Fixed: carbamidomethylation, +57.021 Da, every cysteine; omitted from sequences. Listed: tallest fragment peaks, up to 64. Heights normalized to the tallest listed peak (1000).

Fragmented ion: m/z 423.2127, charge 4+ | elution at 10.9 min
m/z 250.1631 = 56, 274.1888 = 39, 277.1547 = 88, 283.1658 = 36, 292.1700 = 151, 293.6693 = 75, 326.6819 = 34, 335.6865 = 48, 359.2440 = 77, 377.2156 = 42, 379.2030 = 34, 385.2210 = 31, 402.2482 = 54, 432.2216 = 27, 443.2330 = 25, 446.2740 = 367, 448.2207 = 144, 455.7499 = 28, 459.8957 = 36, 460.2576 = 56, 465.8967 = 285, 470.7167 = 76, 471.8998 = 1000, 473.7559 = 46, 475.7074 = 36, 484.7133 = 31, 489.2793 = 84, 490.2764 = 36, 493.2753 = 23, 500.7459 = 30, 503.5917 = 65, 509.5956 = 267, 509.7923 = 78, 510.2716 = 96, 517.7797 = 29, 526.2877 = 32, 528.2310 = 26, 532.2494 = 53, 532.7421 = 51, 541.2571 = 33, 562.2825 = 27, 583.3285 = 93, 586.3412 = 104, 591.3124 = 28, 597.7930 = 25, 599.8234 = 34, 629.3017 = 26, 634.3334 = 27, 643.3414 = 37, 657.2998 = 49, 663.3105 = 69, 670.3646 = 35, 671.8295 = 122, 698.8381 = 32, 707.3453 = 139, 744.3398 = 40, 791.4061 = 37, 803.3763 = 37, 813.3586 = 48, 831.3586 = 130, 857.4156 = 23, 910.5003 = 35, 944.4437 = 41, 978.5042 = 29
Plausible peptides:
* YLAGERDGASSHSLAR: 0.99
Chemical formula: C70H112N24O25 | Precursor error: -0.8 ppm | Explained intensity: 56% | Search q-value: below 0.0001 | Protein: Polyketide synthase type I (MXAN_4530, Q1D3S5) | Location: 144-159 | Precursor neutral mass: 1688.822 Da
Peak assignments: 277.1547 b2, 283.1658 y5-H2O++, 292.1700 y5++, 326.6819 y6-H2O++, 335.6865 y6++, 359.2440 y3, 379.2030 y7++, 443.2330 y9++, 446.2740 y4, 448.2207 y13+++, 471.8998 y14+++, 500.7459 y10++, 509.5956 y15+++, 583.3285 y5, 657.2998 b13-H2O++, 663.3105 y13-NH3++, 670.3646 y6, 671.8295 y13++, 698.8381 y14-NH3++, 707.3453 y14++

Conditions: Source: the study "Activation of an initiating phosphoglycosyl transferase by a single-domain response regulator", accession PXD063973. Sample species: Myxococcus xanthus DK 1622. The proteins were cleaved with trypsin. The fragmentation method was HCD, and the measurements were made on Orbitrap Exploris 480.